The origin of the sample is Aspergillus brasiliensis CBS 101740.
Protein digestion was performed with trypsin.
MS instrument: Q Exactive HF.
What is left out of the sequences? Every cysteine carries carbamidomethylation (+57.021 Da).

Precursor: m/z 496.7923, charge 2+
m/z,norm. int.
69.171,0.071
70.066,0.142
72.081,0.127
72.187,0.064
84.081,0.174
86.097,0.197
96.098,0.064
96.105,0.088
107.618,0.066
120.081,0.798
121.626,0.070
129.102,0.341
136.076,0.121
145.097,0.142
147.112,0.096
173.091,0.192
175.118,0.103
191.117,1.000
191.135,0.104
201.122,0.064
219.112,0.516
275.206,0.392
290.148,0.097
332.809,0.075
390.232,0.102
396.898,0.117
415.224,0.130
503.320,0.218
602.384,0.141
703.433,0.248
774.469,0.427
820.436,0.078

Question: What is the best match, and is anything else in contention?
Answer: {"AFATVLDKK": "confident, 99%"}

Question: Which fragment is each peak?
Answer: 147.112 [y1], 275.206 [y2], 390.232 [y3], 503.320 [y4], 602.384 [y5], 703.433 [y6], 774.469 [y7], 219.112 [b2], 290.148 [b3], 129.102 [y1-H2O], 415.224 [b8-NH3 2+], 191.117 [a2], 145.097 [int(AT-CO)], 173.091 [int(AT)], 201.122 [int(TV)], 72.081 [imm(V)], 84.081 [imm(K-NH3)], 86.097 [imm(L/I)], 120.081 [imm(F)]